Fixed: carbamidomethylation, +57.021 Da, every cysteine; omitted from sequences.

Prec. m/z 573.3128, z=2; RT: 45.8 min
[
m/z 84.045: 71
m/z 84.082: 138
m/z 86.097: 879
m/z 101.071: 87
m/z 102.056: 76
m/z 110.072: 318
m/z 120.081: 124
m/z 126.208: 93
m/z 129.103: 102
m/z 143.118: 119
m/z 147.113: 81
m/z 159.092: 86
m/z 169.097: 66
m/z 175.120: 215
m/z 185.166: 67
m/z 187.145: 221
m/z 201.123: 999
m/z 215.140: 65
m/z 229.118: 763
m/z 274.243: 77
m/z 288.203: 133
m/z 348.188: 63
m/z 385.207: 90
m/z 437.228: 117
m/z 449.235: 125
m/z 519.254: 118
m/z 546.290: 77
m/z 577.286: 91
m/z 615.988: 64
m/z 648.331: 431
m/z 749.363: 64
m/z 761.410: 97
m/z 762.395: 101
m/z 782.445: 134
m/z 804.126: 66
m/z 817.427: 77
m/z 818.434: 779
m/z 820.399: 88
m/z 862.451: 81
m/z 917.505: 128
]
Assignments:
ion	m/z
a2	201.123
imm. L/I	86.097
y9	818.434
b2	229.118
y7	648.331
imm. K-NH3	84.082
y10	917.505
y5	449.235
y1-H2O	129.103
y8	761.410
y6	577.286
b4	385.207
imm. Q	101.071
y1	147.113
imm. Q-NH3	84.045
y4	348.188
Call: DLVGIAQTGSGK, probability 0.99
Elemental formula: C48H84N14O18
Theoretical neutral mass: 1144.6088 Da
Share of listed intensity explained: 65%
Bonds covered: 8 of 11
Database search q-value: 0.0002
Neutral mass: 1144.611 Da
Residues the ladder does not order: D1-L2, G9-G11

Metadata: Sampled organism(s): Drosophila melanogaster. Recorded for this sample: material: flight muscle. Enzyme: trypsin. MS/MS on Q Exactive HF, fragmentation by HCD.